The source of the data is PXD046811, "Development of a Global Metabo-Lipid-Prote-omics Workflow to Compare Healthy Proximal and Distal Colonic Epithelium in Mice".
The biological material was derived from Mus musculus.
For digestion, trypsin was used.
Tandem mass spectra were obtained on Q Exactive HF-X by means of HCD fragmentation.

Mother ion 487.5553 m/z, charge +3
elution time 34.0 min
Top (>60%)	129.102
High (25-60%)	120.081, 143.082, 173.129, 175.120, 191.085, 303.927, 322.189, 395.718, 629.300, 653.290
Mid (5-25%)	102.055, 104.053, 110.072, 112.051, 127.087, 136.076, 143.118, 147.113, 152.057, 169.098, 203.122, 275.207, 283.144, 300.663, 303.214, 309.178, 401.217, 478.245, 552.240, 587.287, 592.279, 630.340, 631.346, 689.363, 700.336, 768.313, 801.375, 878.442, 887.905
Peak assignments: 175.12 [y(1) +R]; 322.19 [y(2) +F]; 552.24 [y(4) +DD]; 653.29 [y(5) +T]; 768.31 [y(6) +D]; 129.10 [b(2)++ +KK]; 104.05 [imm. M]; 120.08 [imm. F]
Suggested sequence: KKTGMM(ox)DTDDFR (confidence 55%); or KKTGM(ox)MDTDDFR (confidence 40%)
The doubt is over which residue is modified.
Protein match: F-actin cross-linking protein (Actn1, A1BN54) | Taxon: Mus musculus